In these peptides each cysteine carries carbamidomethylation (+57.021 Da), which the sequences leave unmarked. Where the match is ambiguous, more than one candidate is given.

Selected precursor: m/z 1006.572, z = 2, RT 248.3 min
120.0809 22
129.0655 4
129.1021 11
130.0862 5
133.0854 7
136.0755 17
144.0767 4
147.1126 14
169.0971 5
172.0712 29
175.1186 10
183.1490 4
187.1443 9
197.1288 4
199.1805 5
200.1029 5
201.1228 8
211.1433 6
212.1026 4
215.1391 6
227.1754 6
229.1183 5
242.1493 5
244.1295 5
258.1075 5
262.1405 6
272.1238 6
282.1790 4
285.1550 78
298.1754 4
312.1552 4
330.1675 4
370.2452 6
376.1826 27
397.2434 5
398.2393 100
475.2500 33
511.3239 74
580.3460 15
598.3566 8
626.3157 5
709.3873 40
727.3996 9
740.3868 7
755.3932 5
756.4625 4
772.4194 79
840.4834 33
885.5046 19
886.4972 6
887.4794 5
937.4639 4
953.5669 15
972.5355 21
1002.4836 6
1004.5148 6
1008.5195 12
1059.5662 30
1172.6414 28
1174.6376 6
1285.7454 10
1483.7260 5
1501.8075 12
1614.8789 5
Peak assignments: 147.1126 y(1); 262.1405 y(2); 376.1826 y(3); 475.2500 y(4); 772.4194 y(7); 885.5046 y(8); 972.5355 y(9); 1059.5662 y(10); 1172.6414 y(11); 1285.7454 y(12); 1501.8075 y(14); 1614.8789 y(15); 172.0712 b(1); 285.1550 b(2); 398.2393 b(3); 511.3239 b(4); 598.3566 b(5); 727.3996 b(6); 840.4834 b(7); 953.5669 b(8); 129.1021 y(1)-H2O; 130.0862 y(1)-NH3; 244.1295 y(2)-H2O; 755.3932 y(7)-NH3; 580.3460 b(5)-H2O; 709.3873 b(6)-H2O; 144.0767 a(1); 370.2452 a(3); 183.1490 int. LP-CO; 199.1805 int. II-CO; 201.1228 int. IS; 211.1433 int. LP; 227.1754 int. II; 298.1754 int. SLP; 312.1552 int. ISE-H2O; 330.1675 int. ISE; 397.2434 int. PSIV; 626.3157 int. PSIVND
Candidates, best first:
- [Carbamyl]-QIIISEIISSLPSIVNDK - good
Mods: carbamylation on the N-terminus
Elemental formula: C89H154N22O30
Calculated mass: 2011.1201 Da
Explained intensity: 81%
Bonds covered: 15 of 17
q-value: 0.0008
Protein match: Pumilio homolog 3 (PUM3, Q15397)
Location: 419-436
Neutral mass: 2011.129 Da
Order taken from the database: P12-I14

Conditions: The sample was obtained from Homo sapiens. Sample conditions: strain: SUM159; material: cancer cells; resistance: MZ1-resistant; extract: total proteome. Protease for the digest: trypsin. Note that fragmentation was by HCD.